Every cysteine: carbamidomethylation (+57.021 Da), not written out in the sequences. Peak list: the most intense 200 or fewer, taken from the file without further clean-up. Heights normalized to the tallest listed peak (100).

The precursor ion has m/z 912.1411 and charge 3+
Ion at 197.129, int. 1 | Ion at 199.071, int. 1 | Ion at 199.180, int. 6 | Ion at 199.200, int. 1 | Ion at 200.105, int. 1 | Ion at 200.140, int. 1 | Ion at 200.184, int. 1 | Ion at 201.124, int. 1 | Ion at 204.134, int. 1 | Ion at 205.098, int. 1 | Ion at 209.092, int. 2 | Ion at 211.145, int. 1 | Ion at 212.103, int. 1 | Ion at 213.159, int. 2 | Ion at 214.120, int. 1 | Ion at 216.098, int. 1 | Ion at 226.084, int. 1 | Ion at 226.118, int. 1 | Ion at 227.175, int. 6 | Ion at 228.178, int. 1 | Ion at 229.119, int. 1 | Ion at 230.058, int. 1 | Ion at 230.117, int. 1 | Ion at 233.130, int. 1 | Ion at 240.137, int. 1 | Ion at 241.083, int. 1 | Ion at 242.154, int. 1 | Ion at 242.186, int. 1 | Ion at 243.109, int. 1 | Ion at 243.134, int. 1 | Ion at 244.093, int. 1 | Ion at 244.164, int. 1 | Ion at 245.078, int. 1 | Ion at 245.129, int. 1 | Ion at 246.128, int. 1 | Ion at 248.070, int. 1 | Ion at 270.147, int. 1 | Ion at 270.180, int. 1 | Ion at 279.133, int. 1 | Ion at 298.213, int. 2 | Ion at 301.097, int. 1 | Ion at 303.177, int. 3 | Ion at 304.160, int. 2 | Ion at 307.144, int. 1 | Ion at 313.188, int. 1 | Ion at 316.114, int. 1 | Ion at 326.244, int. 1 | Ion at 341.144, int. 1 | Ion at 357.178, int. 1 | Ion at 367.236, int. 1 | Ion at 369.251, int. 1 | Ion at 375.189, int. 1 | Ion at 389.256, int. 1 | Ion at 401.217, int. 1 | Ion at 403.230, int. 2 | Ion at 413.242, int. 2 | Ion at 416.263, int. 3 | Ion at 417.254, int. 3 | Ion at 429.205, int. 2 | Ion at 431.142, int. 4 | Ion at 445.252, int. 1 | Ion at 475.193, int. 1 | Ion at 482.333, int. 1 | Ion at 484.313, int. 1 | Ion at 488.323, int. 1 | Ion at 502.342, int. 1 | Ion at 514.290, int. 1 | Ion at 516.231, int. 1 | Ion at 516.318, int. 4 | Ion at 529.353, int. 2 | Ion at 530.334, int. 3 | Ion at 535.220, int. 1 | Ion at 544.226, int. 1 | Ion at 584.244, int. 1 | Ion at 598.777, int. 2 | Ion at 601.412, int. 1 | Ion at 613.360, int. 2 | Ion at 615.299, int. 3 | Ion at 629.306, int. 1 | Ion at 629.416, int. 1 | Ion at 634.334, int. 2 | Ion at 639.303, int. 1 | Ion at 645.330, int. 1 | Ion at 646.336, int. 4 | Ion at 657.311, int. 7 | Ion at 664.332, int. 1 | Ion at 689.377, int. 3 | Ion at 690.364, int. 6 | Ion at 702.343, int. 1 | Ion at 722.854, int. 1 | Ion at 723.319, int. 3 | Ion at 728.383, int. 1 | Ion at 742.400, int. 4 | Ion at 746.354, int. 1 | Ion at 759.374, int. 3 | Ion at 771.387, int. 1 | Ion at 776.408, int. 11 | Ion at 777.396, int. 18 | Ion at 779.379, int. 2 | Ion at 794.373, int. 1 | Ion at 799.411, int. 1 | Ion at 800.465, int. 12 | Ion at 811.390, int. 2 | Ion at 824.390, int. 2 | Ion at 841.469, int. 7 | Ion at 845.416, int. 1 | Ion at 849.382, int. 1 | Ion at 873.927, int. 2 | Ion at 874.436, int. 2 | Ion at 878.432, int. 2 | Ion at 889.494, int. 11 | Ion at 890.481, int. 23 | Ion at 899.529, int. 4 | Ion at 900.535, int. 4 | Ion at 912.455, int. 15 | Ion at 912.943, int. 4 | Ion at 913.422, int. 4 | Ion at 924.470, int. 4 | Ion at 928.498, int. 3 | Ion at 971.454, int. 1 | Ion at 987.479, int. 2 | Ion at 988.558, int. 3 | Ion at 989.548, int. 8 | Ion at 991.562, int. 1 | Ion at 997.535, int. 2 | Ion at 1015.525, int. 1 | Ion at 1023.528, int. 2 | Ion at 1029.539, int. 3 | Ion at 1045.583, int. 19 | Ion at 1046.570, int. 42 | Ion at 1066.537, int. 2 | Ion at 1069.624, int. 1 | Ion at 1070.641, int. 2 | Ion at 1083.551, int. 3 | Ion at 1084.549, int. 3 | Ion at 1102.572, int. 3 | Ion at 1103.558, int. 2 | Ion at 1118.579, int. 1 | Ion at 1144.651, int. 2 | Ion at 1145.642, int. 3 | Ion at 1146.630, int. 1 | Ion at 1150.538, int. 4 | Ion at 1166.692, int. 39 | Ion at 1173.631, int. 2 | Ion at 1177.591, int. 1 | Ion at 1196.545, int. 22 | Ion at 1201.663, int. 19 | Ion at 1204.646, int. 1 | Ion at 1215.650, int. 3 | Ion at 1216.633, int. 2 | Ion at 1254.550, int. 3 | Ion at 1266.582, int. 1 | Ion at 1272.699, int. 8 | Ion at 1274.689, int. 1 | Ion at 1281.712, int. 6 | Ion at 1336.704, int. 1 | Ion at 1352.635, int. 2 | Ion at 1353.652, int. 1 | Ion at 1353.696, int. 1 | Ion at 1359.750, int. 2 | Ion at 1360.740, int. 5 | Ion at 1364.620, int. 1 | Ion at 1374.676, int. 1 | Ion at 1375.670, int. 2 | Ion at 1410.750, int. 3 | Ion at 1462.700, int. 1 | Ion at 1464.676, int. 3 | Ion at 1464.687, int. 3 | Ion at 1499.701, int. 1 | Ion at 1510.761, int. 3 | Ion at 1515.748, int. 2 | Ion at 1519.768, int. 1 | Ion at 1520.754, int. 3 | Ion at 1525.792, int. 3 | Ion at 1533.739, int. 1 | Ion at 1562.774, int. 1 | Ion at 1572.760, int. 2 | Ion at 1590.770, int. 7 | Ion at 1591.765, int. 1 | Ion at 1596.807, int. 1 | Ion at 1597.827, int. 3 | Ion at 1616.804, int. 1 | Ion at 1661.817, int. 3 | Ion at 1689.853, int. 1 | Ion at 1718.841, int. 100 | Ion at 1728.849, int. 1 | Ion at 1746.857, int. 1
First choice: ILKEEEVSSSLCSAGVGVISCIIQR - almost certain
Modifications: only the fixed ones | Calculated mass: 2733.4041 Da | Order not shown by the fragments: K3-E4, Q24-R25
Annotated peaks: 199.180 a2, 214.120 internal-GVG, 216.098 internal-SAG, 227.175 b2, 228.178 b2 isotope, 270.180 internal-GVI, 303.177 y2, 313.188 internal-GVGV, 369.251 internal-VGVI, 375.189 internal-SSSL, 416.263 y3, 445.252 y7^2+, 484.313 b4, 514.290 y9-18^2+, 516.231 internal-KEEE, 529.353 y4, 613.360 b5, 689.377 y5, 722.854 b13-18^2+, 742.400 b6, 759.374 y6-17, 776.408 y6, 841.469 b7, 845.416 b16^2+, 873.927 b17^2+, 889.494 y7, 928.498 b8, 988.558 y8, 997.535 b9-18, 1015.525 b9, 1023.528 b20^2+, 1045.583 y9, 1102.572 b10, 1103.558 b21^2+, 1144.651 y10, 1201.663 y11, 1215.650 b11, 1216.633 b23^2+, 1272.699 y12, 1359.750 y13, 1375.670 b12, 1462.700 b13, 1515.748 b14-18, 1519.768 y14, 1533.739 b14, 1562.774 a15, 1572.760 b15-18, 1590.770 b15, 1591.765 b15 isotope, 1689.853 b16, 1728.849 b17-18, 1746.857 b17

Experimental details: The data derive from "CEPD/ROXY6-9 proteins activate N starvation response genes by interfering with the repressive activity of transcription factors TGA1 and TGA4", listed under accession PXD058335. The sample under study is from Arabidopsis thaliana. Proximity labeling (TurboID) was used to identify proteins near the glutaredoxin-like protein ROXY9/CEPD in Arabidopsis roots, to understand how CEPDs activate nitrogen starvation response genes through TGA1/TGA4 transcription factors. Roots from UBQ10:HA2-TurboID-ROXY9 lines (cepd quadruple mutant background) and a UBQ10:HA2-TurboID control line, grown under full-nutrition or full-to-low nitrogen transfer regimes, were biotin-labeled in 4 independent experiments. The proteins were cleaved with trypsin. Data acquired on Q Exactive HF. These are deconvoluted peaks, so an ion of higher charge, the precursor included, can appear at its 1+ m/z.